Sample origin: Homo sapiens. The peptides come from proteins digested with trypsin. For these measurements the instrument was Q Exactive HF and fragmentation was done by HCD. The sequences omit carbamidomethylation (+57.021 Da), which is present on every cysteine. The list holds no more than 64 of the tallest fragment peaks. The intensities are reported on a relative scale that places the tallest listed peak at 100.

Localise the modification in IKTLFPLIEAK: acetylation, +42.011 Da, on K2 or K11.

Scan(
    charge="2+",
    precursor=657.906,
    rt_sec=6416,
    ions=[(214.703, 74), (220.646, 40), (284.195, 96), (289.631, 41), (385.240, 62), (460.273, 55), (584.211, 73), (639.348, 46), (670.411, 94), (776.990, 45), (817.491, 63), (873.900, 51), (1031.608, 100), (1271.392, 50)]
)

Judged by b2 at 284.195, y6 at 670.411 and y9 at 1031.608, the fit is to K2 and not to K11. Modification site K2, peptide IK(ac)TLFPLIEAK.

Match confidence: secure
Assignments:
  1031.608 y9
  284.195 b2
  670.411 y6
  385.240 b3
  460.273 y4